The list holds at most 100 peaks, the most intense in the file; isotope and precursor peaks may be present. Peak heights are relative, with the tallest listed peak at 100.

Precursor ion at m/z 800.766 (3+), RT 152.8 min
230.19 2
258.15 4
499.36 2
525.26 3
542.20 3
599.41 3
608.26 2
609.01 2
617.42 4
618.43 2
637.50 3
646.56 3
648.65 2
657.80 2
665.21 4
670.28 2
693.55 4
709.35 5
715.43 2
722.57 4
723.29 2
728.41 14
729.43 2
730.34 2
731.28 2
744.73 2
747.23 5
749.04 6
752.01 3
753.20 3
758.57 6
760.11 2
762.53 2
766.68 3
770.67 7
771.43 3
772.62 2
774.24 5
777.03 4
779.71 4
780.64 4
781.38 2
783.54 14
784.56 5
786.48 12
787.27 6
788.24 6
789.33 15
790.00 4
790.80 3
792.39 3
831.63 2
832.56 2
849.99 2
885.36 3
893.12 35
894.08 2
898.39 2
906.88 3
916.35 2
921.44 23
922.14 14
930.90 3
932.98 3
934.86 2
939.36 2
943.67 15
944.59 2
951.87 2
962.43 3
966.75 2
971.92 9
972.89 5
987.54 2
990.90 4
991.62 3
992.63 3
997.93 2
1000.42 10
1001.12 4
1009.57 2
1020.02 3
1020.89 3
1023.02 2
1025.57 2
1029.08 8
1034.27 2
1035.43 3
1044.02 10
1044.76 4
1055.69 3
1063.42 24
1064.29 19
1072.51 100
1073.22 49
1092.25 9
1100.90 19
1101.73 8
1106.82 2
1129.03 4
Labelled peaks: no ion series assigned
Putative peptide: no reliable match
Neutral mass: 2399.276 Da

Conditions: The sample was sourced from Bacillus subtilis subsp. subtilis str. 168. Sample details: strain: 168 trp+; material: cells; extract: Lys-C digest; method: LTQ Orbitrap Elite, CID. Fragmented using CID. Fragment tolerance: 0.5 m/z.